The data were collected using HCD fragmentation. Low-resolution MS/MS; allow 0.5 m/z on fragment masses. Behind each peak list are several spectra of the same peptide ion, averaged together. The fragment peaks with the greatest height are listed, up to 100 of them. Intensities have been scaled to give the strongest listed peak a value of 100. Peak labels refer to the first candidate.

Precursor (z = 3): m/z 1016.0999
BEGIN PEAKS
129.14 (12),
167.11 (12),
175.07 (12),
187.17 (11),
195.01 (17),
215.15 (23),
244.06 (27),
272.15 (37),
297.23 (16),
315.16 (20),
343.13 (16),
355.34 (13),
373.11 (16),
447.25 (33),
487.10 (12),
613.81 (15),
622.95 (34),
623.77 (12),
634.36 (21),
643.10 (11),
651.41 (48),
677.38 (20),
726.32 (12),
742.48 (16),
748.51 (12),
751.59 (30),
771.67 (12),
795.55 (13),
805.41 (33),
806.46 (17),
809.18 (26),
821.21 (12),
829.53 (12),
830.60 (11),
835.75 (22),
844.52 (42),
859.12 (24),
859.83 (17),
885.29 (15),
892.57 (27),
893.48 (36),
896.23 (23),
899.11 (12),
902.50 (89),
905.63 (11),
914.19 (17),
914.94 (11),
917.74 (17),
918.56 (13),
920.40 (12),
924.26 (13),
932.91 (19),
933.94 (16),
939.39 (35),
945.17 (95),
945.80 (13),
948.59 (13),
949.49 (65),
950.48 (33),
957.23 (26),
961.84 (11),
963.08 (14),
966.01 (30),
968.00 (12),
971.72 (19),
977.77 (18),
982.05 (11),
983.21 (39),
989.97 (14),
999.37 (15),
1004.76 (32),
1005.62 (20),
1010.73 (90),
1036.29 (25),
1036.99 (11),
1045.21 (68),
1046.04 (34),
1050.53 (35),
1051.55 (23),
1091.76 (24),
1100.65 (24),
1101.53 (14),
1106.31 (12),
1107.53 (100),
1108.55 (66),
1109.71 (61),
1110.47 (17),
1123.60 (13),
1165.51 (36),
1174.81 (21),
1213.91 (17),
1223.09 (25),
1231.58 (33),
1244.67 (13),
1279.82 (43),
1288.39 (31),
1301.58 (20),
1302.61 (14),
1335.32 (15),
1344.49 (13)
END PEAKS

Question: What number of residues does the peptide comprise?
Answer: Residue count: 32.

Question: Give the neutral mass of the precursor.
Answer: By the relation M = (m/z − 1.00728) × 3, M is 3045.278 Da.

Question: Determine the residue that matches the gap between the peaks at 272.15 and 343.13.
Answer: It works out to 70.98, which fits alanine (A) (residue mass 71.04).

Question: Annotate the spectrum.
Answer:
- y1, 175.07
- y5, 447.25
- y7, 677.38
- y8, 748.51
- y9, 805.41
- y10, 892.57
- y11, 949.49
- y12, 1050.53
- y13, 1107.53
- y14, 1244.67
- y15, 1301.58
- y15 2+, 651.41
- y17 2+, 751.59
- y19 2+, 844.52
- y21 2+, 966.01
- y23 2+, 1045.21
- y27 2+, 1288.39
- y31 3+, 983.21
- b2, 215.15
- b3, 272.15
- b4, 343.13
- b30 3+, 939.39
- b20-H2O 2+, 989.97
- a2, 187.17
- a3, 244.06
- a4, 315.16
- b12 2+ or y14 2+, 622.95
- y18 2+ or b16 2+, 809.18
- y9 isotope, 806.46
- y11 isotope, 950.48
- y12 isotope, 1051.55
- y13 isotope, 1108.55
- y15 isotope, 1302.61

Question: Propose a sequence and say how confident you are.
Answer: VDGAENNEEGTKDADAEGHGTGSGATEGSAGR, probability 99%